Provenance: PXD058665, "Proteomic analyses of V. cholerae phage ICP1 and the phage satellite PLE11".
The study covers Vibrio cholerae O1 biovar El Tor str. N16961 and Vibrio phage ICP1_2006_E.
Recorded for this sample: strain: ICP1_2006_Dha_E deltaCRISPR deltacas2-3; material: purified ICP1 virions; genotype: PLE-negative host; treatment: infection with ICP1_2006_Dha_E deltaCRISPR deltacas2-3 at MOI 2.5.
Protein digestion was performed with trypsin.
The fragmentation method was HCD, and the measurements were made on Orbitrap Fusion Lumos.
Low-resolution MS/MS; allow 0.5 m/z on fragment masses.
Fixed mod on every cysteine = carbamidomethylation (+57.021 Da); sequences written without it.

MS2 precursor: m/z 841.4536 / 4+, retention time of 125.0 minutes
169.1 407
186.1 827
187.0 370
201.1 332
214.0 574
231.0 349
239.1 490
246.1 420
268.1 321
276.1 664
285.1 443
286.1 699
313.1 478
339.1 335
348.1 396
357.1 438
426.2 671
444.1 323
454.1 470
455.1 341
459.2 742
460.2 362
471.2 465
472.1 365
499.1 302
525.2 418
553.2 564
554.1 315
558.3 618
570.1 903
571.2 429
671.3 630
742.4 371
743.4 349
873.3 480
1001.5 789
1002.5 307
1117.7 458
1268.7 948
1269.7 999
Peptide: ADVANVVGFIDDQQFGE(+14.02)FKPAVGTTALVNVVK, probability 0.15; else ADVANVVGFID(+14.02)DQQFGEFKPAVGTTALVNVVK, probability 0.10; else ADVANVVGFIDD(+14.02)QQFGEFKPAVGTTALVNVVK, probability 0.10; else none of these, probability 0.65
The fragments leave the site open.
Matched peaks, assuming the first: 246.1 y(2), 286.1 b(3), 339.1 b(4)-H2O, 357.1 b(4), 459.2 y(4), 471.2 b(5), 553.2 b(6)-NH3, 558.3 y(5), 570.1 b(6), 571.2 b(6) 13C, 671.3 y(6), 742.4 y(7), 873.3 b(9), 1001.5 y(10), 1002.5 y(10) 13C, 1268.7 y(13)